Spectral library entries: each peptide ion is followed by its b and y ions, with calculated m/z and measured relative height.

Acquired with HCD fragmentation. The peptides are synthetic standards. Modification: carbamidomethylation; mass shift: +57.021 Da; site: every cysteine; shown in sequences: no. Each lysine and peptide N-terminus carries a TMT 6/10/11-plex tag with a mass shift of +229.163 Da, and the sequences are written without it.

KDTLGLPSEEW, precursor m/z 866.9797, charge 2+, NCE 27
205.097  9% <y1>
334.140  4% <y2>
463.182  2% <y3>
487.308  18% <b5^2+>
543.850  70% <b6^2+>
550.214  2% <y4>
587.428  5% <b1>
592.376  10% <b7^2+>
635.892  15% <b8^2+>
647.267  71% <y5>
700.414  50% <b9^2+>
702.455  18% <b2>
760.351  4% <y6>
764.935  100% <b10^2+>
803.503  4% <b3>
817.373  2% <y7>
916.587  10% <b4>
973.608  14% <b5>
1031.504  2% <y9>
1086.692  49% <b6>
1270.777  1% <b8>
1399.820  2% <b9>

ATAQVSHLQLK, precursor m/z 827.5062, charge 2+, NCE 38
301.207  44% <b1>
376.276  100% <y1>
402.255  29% <b2>
462.759  14% <b7^2+>
473.292  17% <b3>
489.360  40% <y2>
601.351  66% <b4>
617.418  33% <y3>
700.419  30% <b5>
730.502  25% <y4>
787.451  35% <b6>
867.561  28% <y5>
924.510  16% <b7>
954.593  34% <y6>
1037.594  19% <b8>
1053.662  19% <y7>
1165.653  15% <b9>

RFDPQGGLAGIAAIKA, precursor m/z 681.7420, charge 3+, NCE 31
324.687  100% <b3^2+>
351.739  1% <y5^2+>
386.271  2% <b1>
437.243  4% <b5^2+>
447.313  23% <y2>
465.753  2% <b6^2+>
494.264  6% <b7^2+>
550.806  20% <b8^2+>
560.397  19% <y3>
586.325  29% <b9^2+>
614.835  39% <b10^2+>
631.434  27% <y4>
648.367  26% <b3>
671.377  41% <b11^2+>
698.430  11% <y13^2+>
702.471  41% <y5>
706.896  31% <b12^2+>
742.415  17% <b13^2+>
798.957  4% <b14^2+>
815.555  4% <y6>
872.577  14% <y7>
943.614  7% <y8>
987.521  1% <b7>
1100.605  2% <b8>
1170.741  1% <y11>
1171.642  2% <b9>
1228.664  4% <b10>
1341.748  1% <b11>
1395.852  12% <y13>

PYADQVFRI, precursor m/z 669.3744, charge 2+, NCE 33
132.102  3% <y1>
288.203  3% <y2>
327.223  3% <b1>
435.271  5% <y3>
490.286  13% <b2>
534.340  3% <y4>
561.323  10% <b3>
603.827  36% <b8^2+>
662.398  90% <y5>
676.350  100% <b4>
777.425  8% <y6>
804.409  27% <b5>
848.462  8% <y7>
903.477  31% <b6>
1011.526  6% <y8>
1050.546  9% <b7>

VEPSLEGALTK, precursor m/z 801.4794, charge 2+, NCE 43
329.239  100% <b1>
376.276  47% <y1>
458.281  81% <b2>
477.323  37% <y2>
555.334  2% <b3>
590.407  17% <y3>
642.366  13% <b4>
661.445  6% <y4>
718.466  22% <y5>
755.450  7% <b5>
847.509  9% <y6>
884.493  9% <b6>
941.514  10% <b7>
960.593  4% <y7>
1012.551  10% <b8>
1047.625  4% <y8>
1125.635  4% <b9>
1144.677  15% <y9>
1226.683  1% <b10>
1273.720  3% <y10>

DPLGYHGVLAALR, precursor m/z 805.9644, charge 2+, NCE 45
175.119  44% <y1>
288.203  6% <y2>
345.197  100% <b1>
359.240  5% <y3>
418.759  3% <y8^2+>
430.277  9% <y4>
442.250  12% <b2>
456.742  23% <b6^2+>
485.253  48% <b7^2+>
534.787  7% <b8^2+>
543.361  6% <y5>
555.334  10% <b3>
591.329  1% <b9^2+>
612.355  33% <b4>
642.430  3% <y6>
699.451  19% <y7>
775.419  43% <b5>
836.510  8% <y8>
912.478  2% <b6>
969.499  2% <b7>
999.573  3% <y9>
1056.595  5% <y10>
1169.679  2% <y11>
1266.732  22% <y12>

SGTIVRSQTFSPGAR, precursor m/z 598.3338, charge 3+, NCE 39
175.119  98% <y1>
200.619  3% <y4^2+>
244.135  4% <y5^2+>
246.156  3% <y2>
303.178  4% <y3>
317.202  9% <b1>
374.224  7% <b2>
400.230  42% <y4>
422.266  25% <b6^2+>
465.782  6% <b7^2+>
475.271  53% <b3>
487.262  31% <y5>
529.811  10% <b8^2+>
553.789  4% <y10^2+>
580.335  28% <b9^2+>
588.355  100% <b4>
603.323  8% <y11^2+>
634.331  38% <y6>
653.869  30% <b10^2+>
659.865  5% <y12^2+>
687.424  29% <b5>
697.385  64% <b11^2+>
710.389  3% <y13^2+>
735.378  36% <y7>
738.900  20% <y14^2+>
745.912  3% <b12^2+>
774.423  56% <b13^2+>
809.941  39% <b14^2+>
863.437  13% <y8>
950.469  31% <y9>